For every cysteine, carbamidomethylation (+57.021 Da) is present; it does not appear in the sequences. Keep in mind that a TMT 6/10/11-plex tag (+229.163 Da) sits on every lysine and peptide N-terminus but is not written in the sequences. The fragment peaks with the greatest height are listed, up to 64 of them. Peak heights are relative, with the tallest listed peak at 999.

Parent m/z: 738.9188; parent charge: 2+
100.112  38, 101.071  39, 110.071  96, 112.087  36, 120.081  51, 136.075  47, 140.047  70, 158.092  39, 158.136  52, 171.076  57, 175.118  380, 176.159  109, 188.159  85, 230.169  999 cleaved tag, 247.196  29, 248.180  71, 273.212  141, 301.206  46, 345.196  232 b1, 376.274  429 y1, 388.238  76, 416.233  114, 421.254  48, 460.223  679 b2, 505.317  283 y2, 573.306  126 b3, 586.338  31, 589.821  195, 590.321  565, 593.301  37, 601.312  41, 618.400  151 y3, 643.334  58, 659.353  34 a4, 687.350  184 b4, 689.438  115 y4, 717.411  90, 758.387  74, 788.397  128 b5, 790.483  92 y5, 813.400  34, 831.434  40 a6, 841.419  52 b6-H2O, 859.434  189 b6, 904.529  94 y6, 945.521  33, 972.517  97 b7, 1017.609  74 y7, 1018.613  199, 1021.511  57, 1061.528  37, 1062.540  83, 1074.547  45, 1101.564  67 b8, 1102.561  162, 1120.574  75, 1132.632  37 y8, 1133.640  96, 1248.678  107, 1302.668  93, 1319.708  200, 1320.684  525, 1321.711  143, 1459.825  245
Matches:
1. DDLNTAIEK (0.99)
Molecular formula: C58[13C]8H111N13[15N]2O22; Calculated mass: 1475.8237 Da; Error: -0.5 ppm; Cleavages seen: 8 of 8; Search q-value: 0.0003; Stretches of unproven order: none

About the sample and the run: The sample was taken from Nematostella vectensis. Recorded for this sample: material: decellularized mesoglea (extracellular matrix). The enzyme used for digestion was trypsin. For these measurements the instrument was Q Exactive.